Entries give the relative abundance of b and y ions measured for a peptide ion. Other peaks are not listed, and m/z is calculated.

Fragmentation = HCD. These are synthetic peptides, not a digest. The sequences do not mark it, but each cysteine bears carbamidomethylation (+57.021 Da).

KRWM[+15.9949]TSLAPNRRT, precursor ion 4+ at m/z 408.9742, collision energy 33
- MZ=120.07|INT=5.0 (y1)
- MZ=276.17|INT=3.0 (y2)
- MZ=285.20|INT=4.0 (b2)
- MZ=322.19|INT=14.0 (y5^2)
- MZ=357.70|INT=37.0 (y6^2)
- MZ=363.20|INT=3.0 (b9^3)
- MZ=401.21|INT=2.0 (b10^3)
- MZ=403.70|INT=1.0 (b6^2)
- MZ=414.25|INT=59.0 (y7^2)
- MZ=450.23|INT=2.0 (y11^3)
- MZ=457.76|INT=100.0 (y8^2)
- MZ=460.24|INT=8.0 (b7^2)
- MZ=502.26|INT=21.0 (y12^3)
- MZ=508.29|INT=41.0 (y9^2)
- MZ=581.80|INT=4.0 (y10^2)

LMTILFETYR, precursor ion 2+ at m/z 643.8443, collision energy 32
- MZ=175.12|INT=8.0 (y1)
- MZ=245.13|INT=29.0 (b2)
- MZ=338.18|INT=3.0 (y2)
- MZ=346.18|INT=26.0 (b3)
- MZ=439.23|INT=13.0 (y3)
- MZ=459.26|INT=5.0 (b4)
- MZ=568.27|INT=20.0 (y4)
- MZ=715.34|INT=71.0 (y5)
- MZ=828.43|INT=100.0 (y6)
- MZ=941.51|INT=35.0 (y7)
- MZ=1042.56|INT=90.0 (y8)
- MZ=1173.60|INT=10.0 (y9)

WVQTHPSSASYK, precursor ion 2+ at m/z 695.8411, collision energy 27
- MZ=147.11|INT=11.0 (y1)
- MZ=286.15|INT=23.0 (b2)
- MZ=310.18|INT=8.0 (y2)
- MZ=397.21|INT=6.0 (y3)
- MZ=414.21|INT=20.0 (b3)
- MZ=438.71|INT=5.0 (y8^2)
- MZ=468.25|INT=3.0 (y4)
- MZ=489.24|INT=3.0 (y9^2)
- MZ=515.26|INT=8.0 (b4)
- MZ=553.27|INT=41.0 (y10^2)
- MZ=555.28|INT=3.0 (y5)
- MZ=602.80|INT=29.0 (y11^2)
- MZ=652.32|INT=32.0 (b5)
- MZ=739.36|INT=100.0 (y7)
- MZ=876.42|INT=31.0 (y8)
- MZ=923.44|INT=2.0 (b8)
- MZ=977.47|INT=37.0 (y9)
- MZ=994.47|INT=3.0 (b9)
- MZ=1081.51|INT=8.0 (b10)
- MZ=1105.53|INT=41.0 (y10)
- MZ=1204.60|INT=3.0 (y11)
- MZ=1244.57|INT=8.0 (b11)

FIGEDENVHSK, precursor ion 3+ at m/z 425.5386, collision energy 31
- MZ=147.11|INT=34.0 (y1)
- MZ=234.14|INT=49.0 (y2)
- MZ=261.16|INT=24.0 (b2)
- MZ=357.18|INT=5.0 (y6^2)
- MZ=371.20|INT=67.0 (y3)
- MZ=414.70|INT=26.0 (y7^2)
- MZ=470.27|INT=20.0 (y4)
- MZ=479.22|INT=8.0 (y8^2)
- MZ=507.73|INT=53.0 (y9^2)
- MZ=564.27|INT=11.0 (y10^2)
- MZ=584.32|INT=40.0 (y5)
- MZ=713.36|INT=39.0 (y6)
- MZ=828.38|INT=100.0 (y7)
- MZ=957.43|INT=7.0 (y8)
- MZ=1014.45|INT=26.0 (y9)

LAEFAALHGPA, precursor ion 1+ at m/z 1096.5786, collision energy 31
- MZ=185.13|INT=6.0 (b2)
- MZ=187.11|INT=7.0 (y2)
- MZ=244.13|INT=9.0 (y3)
- MZ=314.17|INT=6.0 (b3)
- MZ=381.19|INT=100.0 (y4)
- MZ=494.27|INT=15.0 (y5)
- MZ=532.28|INT=14.0 (b5)
- MZ=565.31|INT=12.0 (y6)
- MZ=603.31|INT=46.0 (b6)
- MZ=636.35|INT=5.0 (y7)
- MZ=716.40|INT=20.0 (b7)
- MZ=853.46|INT=47.0 (b8)
- MZ=910.48|INT=46.0 (b9)